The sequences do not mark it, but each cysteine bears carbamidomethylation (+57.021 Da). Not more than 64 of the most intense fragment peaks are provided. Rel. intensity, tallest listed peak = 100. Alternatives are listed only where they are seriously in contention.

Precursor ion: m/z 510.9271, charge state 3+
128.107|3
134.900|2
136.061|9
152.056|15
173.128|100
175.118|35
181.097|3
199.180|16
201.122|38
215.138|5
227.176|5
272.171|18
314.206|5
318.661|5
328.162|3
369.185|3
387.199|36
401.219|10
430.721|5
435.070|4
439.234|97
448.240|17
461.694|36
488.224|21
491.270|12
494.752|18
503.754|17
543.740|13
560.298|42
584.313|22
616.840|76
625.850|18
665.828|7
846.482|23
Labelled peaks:
m/z 175.118: y1
m/z 387.199: y3
m/z 488.224: y8++
m/z 665.828: y11++
m/z 201.122: b2
m/z 314.206: b3
m/z 369.185: y3-H2O
m/z 439.234: y8-H3PO4++
m/z 503.754: y9-H3PO4++
m/z 543.740: y9-H2O++
m/z 560.298: y10-H3PO4++
m/z 616.840: y11-H3PO4++
m/z 173.128: a2
m/z 199.180: int(LL-CO)
m/z 227.176: int(LL)
Peptide matches: {"SLLLEPPRGT[+79.9663]PDR": "firm"}
Modified residues: phosphorylation on T10 | Formula: C63H108N19O23P | Cleavages seen: 5 of 12 | From protein: Kelch-like protein 22 (KLHL22, Q53GT1) | Location: 596-608 | Organism: Homo sapiens | Measured neutral mass: 1529.759 Da | Residues whose order the peaks leave open: S1-L2, L4-E5, P6-T10, P11-D12

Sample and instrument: The sample under study is from Homo sapiens. Sample details: material: cancer cell line. Digested with trypsin. Acquisition was done on Q Exactive Plus.